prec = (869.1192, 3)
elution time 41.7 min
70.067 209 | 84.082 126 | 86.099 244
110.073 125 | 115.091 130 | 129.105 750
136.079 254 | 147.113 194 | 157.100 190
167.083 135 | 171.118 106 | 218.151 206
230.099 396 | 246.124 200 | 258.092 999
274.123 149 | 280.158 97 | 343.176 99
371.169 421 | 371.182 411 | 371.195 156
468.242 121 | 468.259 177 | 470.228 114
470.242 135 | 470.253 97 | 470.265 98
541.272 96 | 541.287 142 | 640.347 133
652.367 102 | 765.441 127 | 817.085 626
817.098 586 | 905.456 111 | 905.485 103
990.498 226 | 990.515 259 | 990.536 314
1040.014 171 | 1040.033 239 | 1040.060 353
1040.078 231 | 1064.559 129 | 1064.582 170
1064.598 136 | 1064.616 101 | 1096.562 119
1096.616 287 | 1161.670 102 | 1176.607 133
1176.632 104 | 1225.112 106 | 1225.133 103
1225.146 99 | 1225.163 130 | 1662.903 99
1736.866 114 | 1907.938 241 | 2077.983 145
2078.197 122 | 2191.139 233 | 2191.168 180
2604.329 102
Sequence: GVPC(cam)IVAVEQDSTGKGLELALSYAK - 99%
Mods: carbamidomethylation on C4 | Molecular formula: C114H189N29O38S | Theoretical neutral mass: 2604.3469 Da | Explained intensity: 32% | Bonds covered: 12 of 24 | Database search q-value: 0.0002 | Protein match: Ketol-acid reductoisomerase (NADP(+)) (ilvC, A0A423UYU1) | Location: 146-170 | Protein's organism: Streptomyces globisporus | Stretches of unproven order: G1-V2, A7-V8, E9-K15, G16-E18, A20-L21, S22-Y23
Peak identities: y1 +K 147.11 | y2 +A 218.15 | y4 +SY 468.24 | y6 +AL 652.37 | y7 +L 765.44 | y10 +GLE 1064.60 | y17²⁺ 905.46 | y19²⁺ +AV 990.52 | y20²⁺ +V 1040.06 | y21²⁺ +I 1096.62 | y22²⁺ +C(cam) 1176.61 | y23²⁺ +P 1225.13 | y23³⁺ 817.10 | b2 +GV 157.10 | y9-NH3 990.54 | y16-H2O 1662.90 | int. VPC(cam)I 470.24 | int. PC(cam)IVAV 640.35 | P immonium 70.07 | K-NH3 immonium 84.08 | L/I immonium 86.10

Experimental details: The origin of the sample is Streptomyces globisporus. Streptomyces isolates from the rhizosphere of wild medicinal plants are screened for novel bioactive compounds, with shotgun proteomics used to support discovery and characterization. Isolates were grown in ISP-4 broth for three days and their intracellular proteins were profiled. The sample: material: mycelium; setting: rhizosphere isolate of wild medicinal plants; medium: ISP-4 broth; time: 3 days growth; extract: intracellular proteins, tryptic digest. Digestion of the proteins employed trypsin. Spectra from TripleTOF 5600.